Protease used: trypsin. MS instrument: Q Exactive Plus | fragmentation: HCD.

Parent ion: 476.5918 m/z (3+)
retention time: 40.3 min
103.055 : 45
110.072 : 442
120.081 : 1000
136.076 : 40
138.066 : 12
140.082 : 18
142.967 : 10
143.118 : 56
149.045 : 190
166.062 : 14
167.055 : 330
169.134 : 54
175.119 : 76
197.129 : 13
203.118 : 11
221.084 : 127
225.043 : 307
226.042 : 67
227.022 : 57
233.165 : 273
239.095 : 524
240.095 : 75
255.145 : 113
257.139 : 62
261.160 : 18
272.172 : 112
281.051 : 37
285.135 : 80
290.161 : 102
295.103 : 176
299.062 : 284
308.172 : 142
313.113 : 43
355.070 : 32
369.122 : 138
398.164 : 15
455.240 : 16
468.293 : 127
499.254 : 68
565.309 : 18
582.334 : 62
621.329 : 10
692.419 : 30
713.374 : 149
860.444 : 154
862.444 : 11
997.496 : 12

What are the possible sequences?
  FIGIHFMNPVPR | 0.99

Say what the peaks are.
y1 175.119
y2 272.172
y4 468.293
y5 582.334
y6 713.374
y7 860.444
y8 997.496
y8++ 499.254
b2 261.160
y2-NH3 255.145
y5-NH3 565.309
a2 233.165
int PV-CO 169.134
int PV 197.129
int HF-CO 257.139
int HF 285.135
int GIH 308.172
int GIHF 455.240
H immonium 110.072
F immonium 120.081

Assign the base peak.
m/z 120.081 corresponds to F immonium, i.e. the immonium ion of phenylalanine.

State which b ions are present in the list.
b2.

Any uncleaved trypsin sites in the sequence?
Zero missed sites.